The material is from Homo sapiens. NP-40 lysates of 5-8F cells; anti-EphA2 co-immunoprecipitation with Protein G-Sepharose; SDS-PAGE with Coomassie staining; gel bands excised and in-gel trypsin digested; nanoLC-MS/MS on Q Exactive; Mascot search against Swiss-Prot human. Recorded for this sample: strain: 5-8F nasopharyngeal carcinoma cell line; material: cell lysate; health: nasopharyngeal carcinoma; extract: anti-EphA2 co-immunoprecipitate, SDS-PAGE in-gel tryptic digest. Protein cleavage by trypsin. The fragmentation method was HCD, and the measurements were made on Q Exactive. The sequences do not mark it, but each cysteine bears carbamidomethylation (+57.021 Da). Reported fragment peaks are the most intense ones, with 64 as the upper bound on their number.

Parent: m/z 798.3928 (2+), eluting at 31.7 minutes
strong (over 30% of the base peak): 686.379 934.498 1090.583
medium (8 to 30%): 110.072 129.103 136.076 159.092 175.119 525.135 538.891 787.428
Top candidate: SDM(+15.99)GVGVFTPTIEAR
Confidence in the match: highly likely, 90%
Modifications: oxidation on M3; Backbone bonds with an ion: 5 of 14; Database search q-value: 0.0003; From protein: Receptor-type tyrosine-protein phosphatase F (PTPRF, P10586); Organism: Homo sapiens; Measured neutral mass: 1594.771 Da
Peaks accounted for: y1 175.119, y6 686.379, y7 787.428, y8 934.498, y10 1090.583